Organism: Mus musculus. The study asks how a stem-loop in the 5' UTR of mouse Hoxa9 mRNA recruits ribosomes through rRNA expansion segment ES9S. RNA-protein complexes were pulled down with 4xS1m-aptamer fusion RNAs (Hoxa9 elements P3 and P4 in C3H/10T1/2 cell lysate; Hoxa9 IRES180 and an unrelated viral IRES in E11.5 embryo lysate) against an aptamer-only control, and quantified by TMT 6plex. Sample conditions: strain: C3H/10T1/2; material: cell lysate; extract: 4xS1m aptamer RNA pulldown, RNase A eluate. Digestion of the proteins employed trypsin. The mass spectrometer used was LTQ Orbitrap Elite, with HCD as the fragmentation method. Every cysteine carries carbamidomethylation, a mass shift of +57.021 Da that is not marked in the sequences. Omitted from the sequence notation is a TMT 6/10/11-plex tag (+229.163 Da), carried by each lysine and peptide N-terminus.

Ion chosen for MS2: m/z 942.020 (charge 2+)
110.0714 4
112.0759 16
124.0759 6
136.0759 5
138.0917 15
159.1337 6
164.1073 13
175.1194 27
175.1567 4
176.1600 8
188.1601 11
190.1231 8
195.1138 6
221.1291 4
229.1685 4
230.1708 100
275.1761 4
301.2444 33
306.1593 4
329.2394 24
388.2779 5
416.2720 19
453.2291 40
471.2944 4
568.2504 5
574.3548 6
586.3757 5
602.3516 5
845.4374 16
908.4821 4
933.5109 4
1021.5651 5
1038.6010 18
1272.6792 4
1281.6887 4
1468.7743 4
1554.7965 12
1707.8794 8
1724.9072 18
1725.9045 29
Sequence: VSWQDLKDFMR (near certain)
Elemental formula: C80[13C]8H137N19[15N]2O22S; Monoisotopic mass: 1882.0177 Da; Bonds covered: 8 of 10; Protein: Serine/arginine-rich splicing factor 5 (Srsf5, O35326); Residues: 119-129; Taxon: Mus musculus; Observed mass: 1882.025 Da; Order not shown by the fragments: Q4-D5, L6-K7
Interpreted peaks:
110.0714 4 unknown
112.0759 16 unknown
124.0759 6 unknown
136.0759 5 unknown
138.0917 15 unknown
159.1337 6 unknown
164.1073 13 unknown
175.1194 27 y1
175.1567 4 unknown
176.1600 8 unknown
188.1601 11 unknown
190.1231 8 unknown
195.1138 6 unknown
221.1291 4 unknown
229.1685 4 unknown
230.1708 100 intact tag
275.1761 4 unknown
301.2444 33 a1
306.1593 4 y2
329.2394 24 b1
388.2779 5 a2
416.2720 19 b2
453.2291 40 y3
471.2944 4 unknown
568.2504 5 y4
574.3548 6 a3
586.3757 5 DLK internal
602.3516 5 b3
845.4374 16 b5
908.4821 4 y5-17
933.5109 4 p-17^2
1021.5651 5 y6-17
1038.6010 18 y6
1272.6792 4 unknown
1281.6887 4 y8
1468.7743 4 unknown
1554.7965 12 y10
1707.8794 8 unknown
1724.9072 18 unknown
1725.9045 29 unknown